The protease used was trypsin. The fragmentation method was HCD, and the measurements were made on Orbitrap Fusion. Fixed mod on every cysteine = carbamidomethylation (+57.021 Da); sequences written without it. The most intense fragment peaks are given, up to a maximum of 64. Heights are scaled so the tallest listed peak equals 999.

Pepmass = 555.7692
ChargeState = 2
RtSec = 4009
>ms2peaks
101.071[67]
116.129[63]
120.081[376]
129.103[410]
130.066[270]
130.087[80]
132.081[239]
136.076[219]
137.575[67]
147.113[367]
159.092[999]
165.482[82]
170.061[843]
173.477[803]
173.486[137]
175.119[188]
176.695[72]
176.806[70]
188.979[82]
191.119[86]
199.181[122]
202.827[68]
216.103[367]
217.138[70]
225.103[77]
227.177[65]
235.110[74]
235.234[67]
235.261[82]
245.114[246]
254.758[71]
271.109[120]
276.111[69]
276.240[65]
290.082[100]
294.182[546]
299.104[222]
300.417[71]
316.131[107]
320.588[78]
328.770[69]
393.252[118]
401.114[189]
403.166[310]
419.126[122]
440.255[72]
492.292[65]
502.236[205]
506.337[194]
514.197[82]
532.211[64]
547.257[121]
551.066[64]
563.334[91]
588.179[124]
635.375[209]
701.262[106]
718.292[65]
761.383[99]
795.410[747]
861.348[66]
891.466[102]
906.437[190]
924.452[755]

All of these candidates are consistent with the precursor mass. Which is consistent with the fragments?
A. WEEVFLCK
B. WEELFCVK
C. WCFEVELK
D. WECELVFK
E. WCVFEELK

Choice D, WECELVFK.

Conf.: very strong, 99%
Explained peaks: 120.081 [imm(F)] | 129.103 [y1-H2O] | 130.087 [y1-NH3] | 147.113 [y1] | 159.092 [imm(W)] | 294.182 [y2] | 316.131 [b2] | 393.252 [y3] | 401.114 [int(ECE-H2O)] | 403.166 [int(CEL)] | 419.126 [int(ECE)] | 502.236 [int(CELV)] | 506.337 [y4] | 532.211 [int(ECEL)] | 547.257 [p-NH3^2] | 635.375 [y5] | 718.292 [b5] | 795.410 [y6] | 906.437 [y7-H2O] | 924.452 [y7]